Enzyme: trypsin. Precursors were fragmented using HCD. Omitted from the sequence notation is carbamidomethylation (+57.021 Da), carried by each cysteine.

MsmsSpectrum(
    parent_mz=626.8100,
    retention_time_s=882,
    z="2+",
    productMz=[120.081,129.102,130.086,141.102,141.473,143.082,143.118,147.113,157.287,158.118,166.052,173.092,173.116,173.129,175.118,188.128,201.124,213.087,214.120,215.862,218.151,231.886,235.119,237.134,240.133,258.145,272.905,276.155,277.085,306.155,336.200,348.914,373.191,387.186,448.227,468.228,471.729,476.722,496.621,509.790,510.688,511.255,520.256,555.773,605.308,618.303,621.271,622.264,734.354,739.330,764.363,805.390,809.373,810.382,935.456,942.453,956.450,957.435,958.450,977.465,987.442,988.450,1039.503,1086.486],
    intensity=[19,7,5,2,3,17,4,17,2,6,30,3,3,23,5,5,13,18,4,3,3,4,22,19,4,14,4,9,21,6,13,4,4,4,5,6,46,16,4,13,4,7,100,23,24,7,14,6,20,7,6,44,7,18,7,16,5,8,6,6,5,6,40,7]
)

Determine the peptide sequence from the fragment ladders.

A precursor at m/z 626.8100 with charge 2+ means a neutral mass of 1251.605 Da.

Take water plus a proton (19.018) as the start and read the y series from the C-terminus:
y1 147.113: +128.095 = K
y2 276.155: +129.042 = E
y ion 621.271: +345.116 = a stretch of undetermined residues
y ion 734.354: +113.083 = L/I
y ion 805.390: +71.036 = A
y ion 942.453: +137.063 = H
y ion 1039.503: +97.050 = P
Delta (MH+ - last y): 213.11 = possibly G + R, or N + V

b series from the N-terminal end, starting value H+ (1.007):
b ion 143.082: +142.075 = a gap consistent with A + A
b ion 214.120: +71.038 = A
b ion 448.227: +234.107 = possibly A + Y, or F + S, or H + P
b ion 977.465: +529.238 = a stretch of undetermined residues
Delta (MH+ - H2O - last b): 257.14 = possibly E + K, or R + T

Reading, N- to C-terminus: (142.075 Da)APHAL(345.116 Da)EK (unresolved stretches are given as masses). Mass does not tell L from I, so L stands for either.

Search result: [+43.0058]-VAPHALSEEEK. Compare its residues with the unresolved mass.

142.075: [+43.0058]-V, 142.074 by calculation
345.116: SEE, 345.117 by calculation
Total: 1251.610 Da calculated, 1251.605 Da from the precursor.

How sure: very high
Marked peaks: y1-H2O at 129.10, y1-NH3 at 130.09, b1 at 143.08, y1 at 147.11, internal LS-CO at 173.13, internal LS at 201.12, b2 at 214.12, internal PH at 235.12, y2-H2O at 258.15, y2 at 276.16, internal APH at 306.16, y3-H2O at 387.19, b4 at 448.23, y8^2 at 471.73, y9-H2O^2 at 511.26, y9^2 at 520.26, y10^2 at 555.77, parent-NH3^2 at 618.30, y5 at 621.27, y6 at 734.35, y7 at 805.39, y8 at 942.45, b9 at 977.47, y9 at 1039.50